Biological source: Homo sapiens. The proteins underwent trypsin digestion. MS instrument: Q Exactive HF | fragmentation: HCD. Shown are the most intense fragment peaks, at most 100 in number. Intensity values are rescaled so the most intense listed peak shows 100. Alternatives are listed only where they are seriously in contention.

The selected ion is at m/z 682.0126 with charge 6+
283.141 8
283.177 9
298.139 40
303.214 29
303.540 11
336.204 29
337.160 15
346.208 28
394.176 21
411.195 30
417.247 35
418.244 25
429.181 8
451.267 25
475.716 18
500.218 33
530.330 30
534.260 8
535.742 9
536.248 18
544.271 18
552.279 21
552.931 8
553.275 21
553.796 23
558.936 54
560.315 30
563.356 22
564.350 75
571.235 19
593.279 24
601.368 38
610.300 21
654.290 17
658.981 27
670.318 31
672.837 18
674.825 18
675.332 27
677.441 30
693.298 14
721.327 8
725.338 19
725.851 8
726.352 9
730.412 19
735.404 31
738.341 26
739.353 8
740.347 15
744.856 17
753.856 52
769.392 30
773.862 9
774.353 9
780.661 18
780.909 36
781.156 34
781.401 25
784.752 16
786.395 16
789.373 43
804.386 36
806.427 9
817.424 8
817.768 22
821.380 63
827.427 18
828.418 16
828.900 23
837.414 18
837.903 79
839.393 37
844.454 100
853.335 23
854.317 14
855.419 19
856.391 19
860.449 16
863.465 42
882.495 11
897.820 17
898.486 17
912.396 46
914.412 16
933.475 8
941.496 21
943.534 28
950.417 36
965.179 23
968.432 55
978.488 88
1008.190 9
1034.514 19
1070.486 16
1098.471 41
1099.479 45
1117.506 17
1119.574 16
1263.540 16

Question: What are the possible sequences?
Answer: VHVSEEGTEPEAMLQVLGPKPALPAGTEDTAKEDAAN(+0.98)RK (almost certain, 98%)

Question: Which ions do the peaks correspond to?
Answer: y19^2 at 978.488, y16^2 at 837.903, b8-H2O at 821.380, b9 at 968.432, y16^3 at 558.936, y14^2 at 753.856, y15^2 at 789.373, int. PEA at 298.139, b8 at 839.393, b9-H2O at 950.417, y7 at 804.386, y5 at 560.315, b8-H2O^2 at 411.195, b3 at 336.204, y2 at 303.214, y12^2 iso1 at 675.332, b7 at 738.341, y3 at 418.244, y28^3 at 965.179, y16-H2O^2 at 828.900, y11^2 at 610.300, y27^3 at 941.496, b5 at 552.279, int. PAGTED at 571.235, y13^2 at 725.338, y12^2 at 674.825, y10-NH3^2 at 544.271, b9-H2O^2 at 475.716, y26^3 at 897.820, y14-H2O^2 at 744.856, y22^2 at 1119.574, int. GPK at 283.177, y29^3 at 1008.190, int. PEAM at 429.181

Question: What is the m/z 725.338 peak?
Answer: m/z 725.338 is y13^2: the last 13 residues (TEDTAKEDAANRK), charge 2+.